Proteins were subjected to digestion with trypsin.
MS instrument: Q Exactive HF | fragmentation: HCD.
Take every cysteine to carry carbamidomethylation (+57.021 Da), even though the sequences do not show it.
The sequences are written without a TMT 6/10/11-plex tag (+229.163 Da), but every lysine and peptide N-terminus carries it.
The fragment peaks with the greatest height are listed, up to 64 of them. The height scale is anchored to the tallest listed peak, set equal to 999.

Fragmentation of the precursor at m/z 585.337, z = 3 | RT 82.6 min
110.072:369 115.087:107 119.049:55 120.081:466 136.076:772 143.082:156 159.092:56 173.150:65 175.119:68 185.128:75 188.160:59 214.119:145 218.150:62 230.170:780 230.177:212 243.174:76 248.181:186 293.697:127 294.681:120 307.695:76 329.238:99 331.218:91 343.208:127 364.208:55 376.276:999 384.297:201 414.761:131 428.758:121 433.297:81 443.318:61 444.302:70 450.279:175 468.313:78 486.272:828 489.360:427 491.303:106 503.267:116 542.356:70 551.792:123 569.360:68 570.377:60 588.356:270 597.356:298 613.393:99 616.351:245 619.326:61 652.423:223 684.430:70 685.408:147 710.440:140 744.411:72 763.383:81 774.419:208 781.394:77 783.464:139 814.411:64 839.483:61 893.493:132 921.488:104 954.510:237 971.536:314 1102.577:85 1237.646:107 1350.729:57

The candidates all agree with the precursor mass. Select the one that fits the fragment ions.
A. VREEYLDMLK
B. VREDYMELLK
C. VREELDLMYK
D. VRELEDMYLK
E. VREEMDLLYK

D, VRELEDMYLK.

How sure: very strong
Identified fragments: y1 376.276, y2 489.360, y3 652.423, y4 783.464, b1 329.238, b2++ 243.174, b3++ 307.695, b5++ 428.758, b6 971.536, b6++ 486.272, b7 1102.577, b7++ 551.792, b2-NH3 468.313, b3-NH3 597.356, b4-NH3 710.440, b5-NH3 839.483, b6-NH3 954.510, imm Y 136.076, intact tag 230.170